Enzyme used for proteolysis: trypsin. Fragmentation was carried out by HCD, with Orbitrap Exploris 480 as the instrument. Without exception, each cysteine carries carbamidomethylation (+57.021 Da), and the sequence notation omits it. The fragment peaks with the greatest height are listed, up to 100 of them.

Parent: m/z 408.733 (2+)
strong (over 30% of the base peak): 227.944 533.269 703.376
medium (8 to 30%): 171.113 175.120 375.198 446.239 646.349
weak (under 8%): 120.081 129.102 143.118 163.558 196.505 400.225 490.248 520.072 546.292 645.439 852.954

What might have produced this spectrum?
LGISAAER
Chance of being right: 99%
Next best: none close

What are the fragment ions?
y5 533.269
y7 703.376
y6 646.349
y1 175.120
y4 446.239
b2 171.113
y3 375.198
a2 143.118

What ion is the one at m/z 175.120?
Identity of m/z 175.120: y1 - the last residue (R), charge 1+.

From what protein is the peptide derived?
Methionine--tRNA ligase, mitochondrial (Mars2, A0AAX6QAX6, Heterocephalus glaber), residues 539 to 546.

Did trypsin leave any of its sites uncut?
None were missed.

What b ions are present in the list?
b2.